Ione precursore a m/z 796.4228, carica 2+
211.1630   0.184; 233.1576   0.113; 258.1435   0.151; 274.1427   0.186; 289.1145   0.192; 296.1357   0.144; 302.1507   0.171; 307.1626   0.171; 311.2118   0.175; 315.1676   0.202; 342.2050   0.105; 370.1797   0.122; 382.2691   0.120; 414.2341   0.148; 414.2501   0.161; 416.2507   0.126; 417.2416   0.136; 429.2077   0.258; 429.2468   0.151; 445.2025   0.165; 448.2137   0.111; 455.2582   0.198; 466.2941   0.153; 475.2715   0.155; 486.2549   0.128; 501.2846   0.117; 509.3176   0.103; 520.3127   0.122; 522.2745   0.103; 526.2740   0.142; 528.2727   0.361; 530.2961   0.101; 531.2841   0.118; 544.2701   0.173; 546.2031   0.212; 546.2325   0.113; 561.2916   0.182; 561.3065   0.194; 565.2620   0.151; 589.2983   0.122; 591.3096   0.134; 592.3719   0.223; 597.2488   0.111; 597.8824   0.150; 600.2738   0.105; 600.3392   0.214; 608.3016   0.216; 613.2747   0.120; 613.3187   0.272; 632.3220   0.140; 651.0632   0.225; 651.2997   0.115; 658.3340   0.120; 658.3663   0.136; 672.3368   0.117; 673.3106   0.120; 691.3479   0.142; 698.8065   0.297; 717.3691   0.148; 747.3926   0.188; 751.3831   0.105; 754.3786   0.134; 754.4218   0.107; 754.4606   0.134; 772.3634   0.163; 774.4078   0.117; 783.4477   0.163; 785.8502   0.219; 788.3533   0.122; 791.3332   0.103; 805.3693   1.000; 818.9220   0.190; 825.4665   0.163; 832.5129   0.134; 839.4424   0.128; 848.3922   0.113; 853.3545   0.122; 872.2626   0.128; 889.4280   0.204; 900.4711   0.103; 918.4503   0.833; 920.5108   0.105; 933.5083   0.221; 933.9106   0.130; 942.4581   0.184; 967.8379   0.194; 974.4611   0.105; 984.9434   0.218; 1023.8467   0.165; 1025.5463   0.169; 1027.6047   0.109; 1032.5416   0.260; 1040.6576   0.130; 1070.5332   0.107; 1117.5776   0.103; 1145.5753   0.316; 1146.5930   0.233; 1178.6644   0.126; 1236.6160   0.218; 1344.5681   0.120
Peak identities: y3 = 417.2416 | y7 = 805.3693 | y8 = 918.4503 | y10 = 1145.5753 | b5 = 561.3065 | y6-H2O = 672.3368 | y6-NH3 = 673.3106 | y7-NH3 = 788.3533 | b4-H2O = 429.2468 | b5-NH3 = 544.2701
Putative IDs:
- LFSVNLLDESGEIR | high
Elemental formula: C70H114N18O24; Calculated mass: 1590.8253 Da; Error: +3.6 ppm; Protein: Replication factor A protein 1 (ssb1, Q92372); Protein's organism: Schizosaccharomyces pombe; Measured neutral mass: 1590.831 Da; Order not fixed by the main ion series: L1-V4, D8-G11, E12-R14

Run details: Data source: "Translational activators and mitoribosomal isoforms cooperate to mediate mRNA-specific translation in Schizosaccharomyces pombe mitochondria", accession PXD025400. The sample was sourced from Schizosaccharomyces pombe 927. The study identifies translational activators (Cbp7, Cbp8) and partners controlling Cytb and Cox1 synthesis in fission yeast mitochondria. cMyc-tagged Cbp7, Mrh5 and Ppr4 were immunoprecipitated from mitochondrial extracts, with an untagged wild type as control, and co-purifying proteins were identified by LC-MS/MS. Conditions of this sample: material: mitochondria; extract: anti-cMyc immunoprecipitate. Proteins were digested with trypsin. Which instrument? timsTOF Pro.